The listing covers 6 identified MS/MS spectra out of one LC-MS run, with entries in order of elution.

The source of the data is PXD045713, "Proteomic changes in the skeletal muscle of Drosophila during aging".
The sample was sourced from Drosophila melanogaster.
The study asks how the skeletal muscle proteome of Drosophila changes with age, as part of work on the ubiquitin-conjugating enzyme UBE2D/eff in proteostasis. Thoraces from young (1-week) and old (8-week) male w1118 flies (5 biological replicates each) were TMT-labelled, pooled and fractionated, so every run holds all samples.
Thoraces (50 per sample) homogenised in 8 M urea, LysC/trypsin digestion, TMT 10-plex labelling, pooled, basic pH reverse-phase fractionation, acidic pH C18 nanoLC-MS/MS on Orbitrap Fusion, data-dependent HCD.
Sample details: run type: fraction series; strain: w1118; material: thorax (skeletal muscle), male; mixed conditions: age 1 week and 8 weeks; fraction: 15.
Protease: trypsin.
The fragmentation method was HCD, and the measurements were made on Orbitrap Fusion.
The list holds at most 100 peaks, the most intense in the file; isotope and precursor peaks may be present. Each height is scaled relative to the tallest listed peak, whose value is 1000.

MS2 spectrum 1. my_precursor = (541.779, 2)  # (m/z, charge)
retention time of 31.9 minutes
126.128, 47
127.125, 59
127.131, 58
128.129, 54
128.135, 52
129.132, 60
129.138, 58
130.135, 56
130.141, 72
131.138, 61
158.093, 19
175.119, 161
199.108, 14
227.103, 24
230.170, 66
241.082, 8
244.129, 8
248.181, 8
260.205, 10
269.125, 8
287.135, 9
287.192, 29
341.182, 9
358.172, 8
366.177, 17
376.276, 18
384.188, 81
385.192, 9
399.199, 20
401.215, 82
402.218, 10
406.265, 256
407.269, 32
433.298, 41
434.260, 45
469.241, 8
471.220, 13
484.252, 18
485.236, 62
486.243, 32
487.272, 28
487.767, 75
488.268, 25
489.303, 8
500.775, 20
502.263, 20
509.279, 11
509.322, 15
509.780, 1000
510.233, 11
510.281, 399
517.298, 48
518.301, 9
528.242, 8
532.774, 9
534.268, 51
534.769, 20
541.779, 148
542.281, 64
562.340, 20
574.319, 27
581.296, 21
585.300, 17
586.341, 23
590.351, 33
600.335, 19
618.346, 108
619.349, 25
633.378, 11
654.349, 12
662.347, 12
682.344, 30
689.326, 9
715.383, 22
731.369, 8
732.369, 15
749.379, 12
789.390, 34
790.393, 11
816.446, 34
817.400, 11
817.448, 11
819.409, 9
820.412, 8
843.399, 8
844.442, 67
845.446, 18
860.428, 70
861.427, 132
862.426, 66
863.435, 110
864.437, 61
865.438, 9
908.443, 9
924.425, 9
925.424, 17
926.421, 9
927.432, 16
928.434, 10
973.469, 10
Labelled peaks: y1 at 175.119, y3 at 401.215, y4 at 502.263, b1 at 287.192, b2 at 434.260, b3 at 581.296, b4 at 682.344, b6 at 908.443, y1-NH3 at 158.093, y2-NH3 at 287.135, y3-NH3 at 384.188, y4-H2O at 484.252, y4-NH3 at 485.236, y5-CH4SO at 585.300, y6-CH4SO at 732.369, b3-CH4SO at 517.298, b4-CH4SO at 618.346, b6-CH4SO at 844.442, a2 at 406.265, a4 at 654.349, parent-CH4SO^2 at 509.780, parent-H2O^2 at 532.774, parent^2 at 541.779, cleaved tag at 230.170, reporter ion at 126.128, reporter ion at 127.125, reporter ion at 127.131, reporter ion at 128.129, reporter ion at 128.135, reporter ion at 129.132, reporter ion at 129.138, reporter ion at 130.135, reporter ion at 130.141, reporter ion at 131.138, y3-NH3+i at 385.192, y3+i at 402.218, a2+i at 407.269, y4-NH3+i at 486.243, parent-CH4SO^2+i at 510.281, b3-CH4SO+i at 518.301, parent^2+i at 542.281, b4-CH4SO+i at 619.349, b6-CH4SO+i at 845.446
Proposed sequence: (+229.16)-GFM(+15.99)TPER [confident]
Bond coverage: 5 of 6
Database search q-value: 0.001

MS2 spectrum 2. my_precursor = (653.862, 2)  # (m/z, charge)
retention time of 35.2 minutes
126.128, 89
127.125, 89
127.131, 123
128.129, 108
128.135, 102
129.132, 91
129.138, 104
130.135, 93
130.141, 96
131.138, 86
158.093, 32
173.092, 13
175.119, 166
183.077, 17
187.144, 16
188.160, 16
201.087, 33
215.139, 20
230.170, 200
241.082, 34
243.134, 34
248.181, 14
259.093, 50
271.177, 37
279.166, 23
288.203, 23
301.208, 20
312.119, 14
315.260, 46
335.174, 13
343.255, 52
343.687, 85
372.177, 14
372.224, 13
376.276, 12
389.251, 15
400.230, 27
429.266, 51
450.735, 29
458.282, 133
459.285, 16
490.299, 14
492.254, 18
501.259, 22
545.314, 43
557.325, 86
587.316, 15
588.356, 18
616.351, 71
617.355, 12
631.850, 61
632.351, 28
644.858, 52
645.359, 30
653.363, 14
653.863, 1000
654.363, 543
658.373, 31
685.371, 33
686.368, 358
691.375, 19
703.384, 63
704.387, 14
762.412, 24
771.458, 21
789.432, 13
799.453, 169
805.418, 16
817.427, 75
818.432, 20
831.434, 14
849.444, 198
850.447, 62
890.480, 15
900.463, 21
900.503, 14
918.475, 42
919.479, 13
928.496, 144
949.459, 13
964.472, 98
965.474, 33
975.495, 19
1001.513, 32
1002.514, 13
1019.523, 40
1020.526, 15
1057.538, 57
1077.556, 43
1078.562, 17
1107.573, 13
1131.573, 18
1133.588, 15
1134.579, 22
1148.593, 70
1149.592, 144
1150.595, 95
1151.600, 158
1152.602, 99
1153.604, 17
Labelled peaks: y1 at 175.119, y2 at 288.203, y3 at 389.251, y4 at 490.299, y6 at 691.375, y7 at 762.412, y8 at 849.444, y9 at 964.472, b1 at 343.255, b2 at 458.282, b3 at 545.314, b4 at 616.351, b5 at 703.384, b6 at 817.427, b7 at 918.475, b8 at 1019.523, y1-NH3 at 158.093, y2-NH3 at 271.177, y3-NH3 at 372.224, y5-NH3 at 587.316, y8-H2O at 831.434, b5-H2O at 685.371, b7-H2O at 900.463, b8-H2O at 1001.513, a1 at 315.260, a4 at 588.356, a6 at 789.432, a7 at 890.480, parent-H2O^2 at 644.858, parent^2 at 653.863, cleaved tag at 230.170, reporter ion at 126.128, reporter ion at 127.125, reporter ion at 127.131, reporter ion at 128.129, reporter ion at 128.135, reporter ion at 129.132, reporter ion at 129.138, reporter ion at 130.135, reporter ion at 130.141, reporter ion at 131.138, b2+i at 459.285, b4+i at 617.355, parent-H2O^2+i at 645.359, parent^2+i at 654.363, b5+i at 704.387, b6+i at 818.432, y8+i at 850.447, b7+i at 919.479, y9+i at 965.474, b8-H2O+i at 1002.514, b8+i at 1020.526
Proposed sequence: (+229.16)-LDSASNTTLR [confident]
Bond coverage: 9 of 9
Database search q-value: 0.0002
Species: Drosophila melanogaster

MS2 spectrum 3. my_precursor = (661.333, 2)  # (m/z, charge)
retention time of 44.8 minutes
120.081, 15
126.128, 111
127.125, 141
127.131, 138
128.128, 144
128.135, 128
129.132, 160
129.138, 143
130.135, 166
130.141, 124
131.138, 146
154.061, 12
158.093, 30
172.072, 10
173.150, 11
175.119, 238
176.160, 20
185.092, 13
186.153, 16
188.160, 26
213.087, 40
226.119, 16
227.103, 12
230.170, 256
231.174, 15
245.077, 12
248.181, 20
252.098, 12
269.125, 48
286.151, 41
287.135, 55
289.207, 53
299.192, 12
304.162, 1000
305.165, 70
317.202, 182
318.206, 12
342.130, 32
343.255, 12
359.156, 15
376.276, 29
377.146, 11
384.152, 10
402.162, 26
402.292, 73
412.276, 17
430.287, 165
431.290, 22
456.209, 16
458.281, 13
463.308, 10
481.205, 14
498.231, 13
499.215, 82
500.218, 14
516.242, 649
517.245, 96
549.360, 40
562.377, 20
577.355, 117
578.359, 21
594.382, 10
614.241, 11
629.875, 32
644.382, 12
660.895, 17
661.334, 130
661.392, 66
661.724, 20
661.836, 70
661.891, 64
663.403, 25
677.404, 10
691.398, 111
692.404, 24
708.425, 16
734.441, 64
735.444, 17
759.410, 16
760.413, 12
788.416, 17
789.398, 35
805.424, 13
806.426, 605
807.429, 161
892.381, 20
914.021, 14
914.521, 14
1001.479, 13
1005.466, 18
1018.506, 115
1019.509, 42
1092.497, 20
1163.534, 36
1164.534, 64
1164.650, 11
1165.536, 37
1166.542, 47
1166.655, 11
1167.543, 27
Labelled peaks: y1 at 175.119, y2 at 304.162, y4 at 516.242, y7 at 892.381, y8 at 1005.466, b1 at 317.202, b2 at 430.287, b3 at 577.355, b4 at 691.398, b5 at 806.426, b7 at 1018.506, y1-NH3 at 158.093, y2-H2O at 286.151, y2-NH3 at 287.135, y3-NH3 at 402.162, y4-H2O at 498.231, y4-NH3 at 499.215, y5-NH3 at 614.241, b2-H2O at 412.276, b5-H2O at 788.416, b5-NH3 at 789.398, b7-NH3 at 1001.479, a1 at 289.207, a2 at 402.292, a3 at 549.360, a4 at 663.403, parent^2 at 661.334, int(DP-CO) at 185.092, int(DP) at 213.087, int(DE) at 245.077, int(PDE) at 342.130, int(FND) at 377.146, immonium F at 120.081, cleaved tag at 230.170, reporter ion at 126.128, reporter ion at 127.125, reporter ion at 127.131, reporter ion at 128.128, reporter ion at 128.135, reporter ion at 129.132, reporter ion at 129.138, reporter ion at 130.135, reporter ion at 130.141, reporter ion at 131.138, cleaved tag+i at 231.174, y2+i at 305.165, b1+i at 318.206, b2+i at 431.290, y4-NH3+i at 500.218, y4+i at 517.245, b3+i at 578.359, parent^2+i at 661.836, b4+i at 692.404, b5+i at 807.429, b7+i at 1019.509
Proposed sequence: (+229.16)-SLFNDPDER [confident]
Bond coverage: 7 of 8
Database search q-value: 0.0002
Species: Drosophila melanogaster
Looks chimeric with: (+229.16)-SIVDDVSK(+229.16) (2+), giving y1 at 376.276, y2 at 463.308, y3 at 562.377, b4 at 644.382, y4 at 677.404, b5 at 759.410

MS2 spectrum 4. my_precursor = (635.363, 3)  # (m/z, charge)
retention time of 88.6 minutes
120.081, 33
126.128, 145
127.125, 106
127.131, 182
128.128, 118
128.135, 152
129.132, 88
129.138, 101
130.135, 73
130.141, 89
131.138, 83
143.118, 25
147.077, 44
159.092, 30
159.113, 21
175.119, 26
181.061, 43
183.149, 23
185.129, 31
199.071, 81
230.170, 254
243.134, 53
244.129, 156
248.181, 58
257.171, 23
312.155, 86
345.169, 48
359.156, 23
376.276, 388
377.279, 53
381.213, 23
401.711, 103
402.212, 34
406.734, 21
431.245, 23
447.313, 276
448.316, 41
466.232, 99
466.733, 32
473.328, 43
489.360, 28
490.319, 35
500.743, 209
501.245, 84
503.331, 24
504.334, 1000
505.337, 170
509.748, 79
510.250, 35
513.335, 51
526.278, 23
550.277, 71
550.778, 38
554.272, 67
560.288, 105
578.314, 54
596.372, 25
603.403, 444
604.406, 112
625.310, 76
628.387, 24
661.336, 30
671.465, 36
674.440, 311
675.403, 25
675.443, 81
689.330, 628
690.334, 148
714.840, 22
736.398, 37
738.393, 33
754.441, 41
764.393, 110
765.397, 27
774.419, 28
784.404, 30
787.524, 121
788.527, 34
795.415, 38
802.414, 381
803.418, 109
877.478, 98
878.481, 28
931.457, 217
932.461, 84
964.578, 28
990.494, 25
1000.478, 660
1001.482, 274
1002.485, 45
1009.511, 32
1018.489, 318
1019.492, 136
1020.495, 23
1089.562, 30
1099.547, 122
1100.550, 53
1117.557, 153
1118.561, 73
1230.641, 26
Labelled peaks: y1 at 376.276, y2 at 447.313, y3 at 504.334, y4 at 603.403, y5 at 674.440, y6 at 787.524, b2 at 431.245, b3 at 560.288, b4 at 689.330, b5 at 802.414, b6 at 931.457, b7 at 1018.489, b8 at 1117.557, b9 at 1230.641, b5-H2O at 784.404, b7-H2O at 1000.478, b8-H2O at 1099.547, a4 at 661.336, a5 at 774.419, a7 at 990.494, a8 at 1089.562, int(LA) at 185.129, int(EL) at 243.134, cleaved tag at 230.170, reporter ion at 126.128, reporter ion at 127.125, reporter ion at 127.131, reporter ion at 128.128, reporter ion at 128.135, reporter ion at 129.132, reporter ion at 129.138, reporter ion at 130.135, reporter ion at 130.141, reporter ion at 131.138, y1+i at 377.279, y2+i at 448.316, y3+i at 505.337, y4+i at 604.406, y5+i at 675.443, b4+i at 690.334, y6+i at 788.527, b5+i at 803.418, b6+i at 932.461, b7-H2O+i at 1001.482, b7-H2O+2i at 1002.485, b7+i at 1019.492, b7+2i at 1020.495, b8-H2O+i at 1100.550, b8+i at 1118.561
Proposed sequence: (+229.16)-NSEELESVLAVGAK(+229.16) [confident]
Bond coverage: 12 of 13
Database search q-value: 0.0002
Species: Drosophila melanogaster

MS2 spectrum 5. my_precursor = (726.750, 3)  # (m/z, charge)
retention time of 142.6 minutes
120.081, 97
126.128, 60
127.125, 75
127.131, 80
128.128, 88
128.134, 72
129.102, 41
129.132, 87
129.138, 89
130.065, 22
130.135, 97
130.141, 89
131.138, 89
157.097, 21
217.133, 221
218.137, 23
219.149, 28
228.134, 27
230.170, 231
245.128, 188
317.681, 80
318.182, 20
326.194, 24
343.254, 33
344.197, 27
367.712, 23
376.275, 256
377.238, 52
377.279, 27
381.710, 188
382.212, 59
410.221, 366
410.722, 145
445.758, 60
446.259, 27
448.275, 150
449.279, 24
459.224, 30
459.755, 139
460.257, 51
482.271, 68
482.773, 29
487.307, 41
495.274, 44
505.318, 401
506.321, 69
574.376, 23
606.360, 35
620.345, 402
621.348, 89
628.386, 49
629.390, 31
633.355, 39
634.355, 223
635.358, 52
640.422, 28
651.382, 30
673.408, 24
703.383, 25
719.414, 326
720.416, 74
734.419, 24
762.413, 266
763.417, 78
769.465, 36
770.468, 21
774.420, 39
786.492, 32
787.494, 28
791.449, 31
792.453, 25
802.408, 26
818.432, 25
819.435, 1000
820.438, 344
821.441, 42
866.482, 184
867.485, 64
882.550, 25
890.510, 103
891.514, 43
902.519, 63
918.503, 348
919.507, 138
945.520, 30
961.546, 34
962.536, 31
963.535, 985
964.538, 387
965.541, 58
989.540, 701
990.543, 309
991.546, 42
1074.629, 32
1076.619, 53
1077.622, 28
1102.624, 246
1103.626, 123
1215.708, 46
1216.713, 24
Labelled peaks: y1 at 376.275, y2 at 505.318, y3 at 620.345, y4 at 719.414, y5 at 866.482, y6 at 963.535, y6^2 at 482.271, y7 at 1076.619, b1 at 377.238, b2 at 448.275, b3 at 634.355, b4 at 762.413, b5 at 819.435, b6 at 918.503, b7 at 989.540, b8 at 1102.624, b9 at 1215.708, y2-H2O at 487.307, y6-H2O at 945.520, b5-NH3 at 802.408, a3 at 606.360, a4 at 734.419, a6 at 890.510, a7 at 961.546, a8 at 1074.629, int(GV-CO) at 129.102, int(GV) at 157.097, int(PF-CO) at 217.133, int(GVA) at 228.134, int(PF) at 245.128, int(PFV) at 344.197, int(PFVD) at 459.224, immonium F at 120.081, cleaved tag at 230.170, reporter ion at 126.128, reporter ion at 127.125, reporter ion at 127.131, reporter ion at 128.128, reporter ion at 128.134, reporter ion at 129.132, reporter ion at 129.138, reporter ion at 130.135, reporter ion at 130.141, reporter ion at 131.138, int(PF-CO)+i at 218.137, y1+i at 377.279, b2+i at 449.279, y6^2+i at 482.773, y2+i at 506.321, y3+i at 621.348, b3+i at 635.358, y4+i at 720.416, b4+i at 763.417, b5+i at 820.438, b5+2i at 821.441, y5+i at 867.485, a6+i at 891.514, b6+i at 919.507, y6+i at 964.538, y6+2i at 965.541, b7+i at 990.543, b7+2i at 991.546, y7+i at 1077.622, b8+i at 1103.626, b9+i at 1216.713
Proposed sequence: (+229.16)-FAWQGVALLPFVDEK(+229.16) [confident]
Bond coverage: 14 of 14
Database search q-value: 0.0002
Species: Drosophila melanogaster

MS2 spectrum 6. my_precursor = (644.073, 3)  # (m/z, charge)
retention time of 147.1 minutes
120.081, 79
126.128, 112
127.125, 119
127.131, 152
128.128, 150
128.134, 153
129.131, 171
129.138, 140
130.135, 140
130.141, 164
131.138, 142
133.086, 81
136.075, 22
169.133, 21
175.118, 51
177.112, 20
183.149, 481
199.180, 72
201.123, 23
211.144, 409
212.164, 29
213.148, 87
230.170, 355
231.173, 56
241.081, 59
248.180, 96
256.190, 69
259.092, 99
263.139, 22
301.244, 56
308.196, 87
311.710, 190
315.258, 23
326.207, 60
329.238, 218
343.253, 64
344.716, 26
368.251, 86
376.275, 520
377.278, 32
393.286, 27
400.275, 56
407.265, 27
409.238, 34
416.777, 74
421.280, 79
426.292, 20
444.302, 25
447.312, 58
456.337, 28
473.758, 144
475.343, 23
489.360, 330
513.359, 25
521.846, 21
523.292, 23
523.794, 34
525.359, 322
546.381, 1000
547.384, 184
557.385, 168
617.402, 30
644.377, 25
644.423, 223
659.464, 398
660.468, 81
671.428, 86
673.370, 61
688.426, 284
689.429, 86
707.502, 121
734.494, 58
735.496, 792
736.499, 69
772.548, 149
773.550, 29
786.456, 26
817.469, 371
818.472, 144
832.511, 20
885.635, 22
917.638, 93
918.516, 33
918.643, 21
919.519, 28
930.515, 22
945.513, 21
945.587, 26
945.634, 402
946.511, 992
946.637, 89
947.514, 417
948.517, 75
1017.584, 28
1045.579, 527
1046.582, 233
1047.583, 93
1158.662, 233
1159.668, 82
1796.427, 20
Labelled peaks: y1 at 376.275, y2 at 489.360, y3 at 546.381, y4 at 659.464, y5 at 772.548, y6 at 885.635, b1 at 343.253, b2 at 444.302, b3 at 557.385, b4 at 688.426, b5 at 817.469, b6 at 946.511, b7 at 1045.579, b8 at 1158.662, b2-H2O at 426.292, a1 at 315.258, a6 at 918.516, a7 at 1017.584, int(EE-H2O) at 241.081, int(EE) at 259.092, cleaved tag at 230.170, reporter ion at 126.128, reporter ion at 127.125, reporter ion at 127.131, reporter ion at 128.128, reporter ion at 128.134, reporter ion at 129.131, reporter ion at 129.138, reporter ion at 130.135, reporter ion at 130.141, reporter ion at 131.138, cleaved tag+i at 231.173, y1+i at 377.278, y3+i at 547.384, y4+i at 660.468, b4+i at 689.429, y5+i at 773.550, b5+i at 818.472, a6+i at 919.519, b6+i at 947.514, b6+2i at 948.517, b7+i at 1046.582, b7+2i at 1047.583, b8+i at 1159.668
Proposed sequence: (+229.16)-LTLMEEVLLLGLK(+229.16) [confident]
Bond coverage: 12 of 12
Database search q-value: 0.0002
Species: Drosophila melanogaster